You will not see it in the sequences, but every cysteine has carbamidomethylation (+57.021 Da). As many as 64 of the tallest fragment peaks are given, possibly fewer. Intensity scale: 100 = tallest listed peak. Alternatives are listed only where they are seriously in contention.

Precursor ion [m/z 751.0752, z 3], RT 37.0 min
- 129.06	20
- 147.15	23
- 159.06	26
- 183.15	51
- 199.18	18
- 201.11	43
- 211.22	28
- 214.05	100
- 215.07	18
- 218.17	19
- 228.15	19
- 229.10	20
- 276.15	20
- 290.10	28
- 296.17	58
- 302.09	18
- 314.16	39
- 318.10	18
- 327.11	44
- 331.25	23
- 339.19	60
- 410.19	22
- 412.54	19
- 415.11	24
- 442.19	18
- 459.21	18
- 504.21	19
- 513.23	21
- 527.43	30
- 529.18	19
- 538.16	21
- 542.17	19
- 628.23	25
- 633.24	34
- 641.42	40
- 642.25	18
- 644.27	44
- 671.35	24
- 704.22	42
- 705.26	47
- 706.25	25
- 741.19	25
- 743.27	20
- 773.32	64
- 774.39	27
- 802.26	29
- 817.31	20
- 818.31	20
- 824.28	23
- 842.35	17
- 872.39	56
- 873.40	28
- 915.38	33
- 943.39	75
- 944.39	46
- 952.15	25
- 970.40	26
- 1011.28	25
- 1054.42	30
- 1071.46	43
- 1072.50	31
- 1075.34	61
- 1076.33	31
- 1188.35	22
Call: VNIWDLTQPLQAVENAQLAK, 99%
PTMs: none
Monoisotopic mass: 2250.2008 Da
Intensity explained: 48%
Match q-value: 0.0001
From protein: Glutamate-rich WD repeat-containing protein 1 (l(2)09851, Q8SYL1)
Protein positions: 186-205
Species: Drosophila melanogaster
Neutral mass: 2250.204 Da
Residues whose order the peaks leave open: V1-N2, P9-L10, N15-A16
Peak assignments: y1 (147.15) | y2 (218.17) | y3 (331.25) | y4 (459.21) | y6 (644.27) | y7 (773.32) | y8 (872.39) | y9 (943.39) | y10 (1071.46) | y12²⁺ (641.42) | y13²⁺ (705.26) | b2 (214.05) | b3 (327.11) | b4 (513.23) | b5 (628.23) | b6 (741.19) | b7 (842.35) | b8 (970.40) | y1-H2O (129.06) | y4-NH3 (442.19) | b7-H2O (824.28) | b17-H2O²⁺ (952.15) | immonium W (159.06) | y7 iso1 (774.39) | y8 iso1 (873.40) | y9 iso1 (944.39) | y10 iso1 (1072.50)

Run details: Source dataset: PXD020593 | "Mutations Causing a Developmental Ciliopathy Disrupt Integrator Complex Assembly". Organisms in this study: Drosophila melanogaster and Homo sapiens. Sample conditions: strain: S2. Protein cleavage by trypsin. Measured on Orbitrap Fusion. MS2 resolution: low (0.5 m/z tolerance).